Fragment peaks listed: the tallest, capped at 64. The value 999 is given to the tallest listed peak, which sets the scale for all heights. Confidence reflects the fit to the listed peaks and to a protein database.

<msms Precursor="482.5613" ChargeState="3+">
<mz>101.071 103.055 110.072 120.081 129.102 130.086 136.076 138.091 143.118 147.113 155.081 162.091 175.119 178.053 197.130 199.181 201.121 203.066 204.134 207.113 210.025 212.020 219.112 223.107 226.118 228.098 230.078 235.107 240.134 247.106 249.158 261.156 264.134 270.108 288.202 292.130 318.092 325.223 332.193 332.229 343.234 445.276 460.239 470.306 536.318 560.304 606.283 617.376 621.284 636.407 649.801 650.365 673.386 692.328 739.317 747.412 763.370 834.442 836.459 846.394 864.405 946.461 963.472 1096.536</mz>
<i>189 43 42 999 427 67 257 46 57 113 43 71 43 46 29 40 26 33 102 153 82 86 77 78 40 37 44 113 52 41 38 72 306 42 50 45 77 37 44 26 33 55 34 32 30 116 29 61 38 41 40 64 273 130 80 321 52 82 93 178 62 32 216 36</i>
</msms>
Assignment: FSDDFSPNGFK(cam)K [0.75]
Observed mass: 1444.662 Da
Peaks accounted for: y1 (147.113); y2 (332.229); y4 (536.318); y5 (650.365); y6 (747.412); y7 (834.442); y9 (1096.536); y10²⁺ (606.283); y11²⁺ (649.801); b2 (235.107); y1-H2O (129.102); y1-NH3 (130.086); a2 (207.113); SDD internal (318.092); imm. F (120.081)

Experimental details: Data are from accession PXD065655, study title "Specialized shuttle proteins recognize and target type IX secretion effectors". Organism of origin: Flavobacterium johnsoniae. Recorded for this sample: strain: CJ1827 (streptomycin-resistant derivative of ATCC 17061); material: cell lysate; medium: Casitone Yeast Extract (CYE); extract: anti-GFP co-immunoprecipitation after DSSO cross-linking. The proteins had been digested by trypsin. MS/MS acquired on Q Exactive Plus. Charge deconvolution was applied to those fragments whose charge was readable.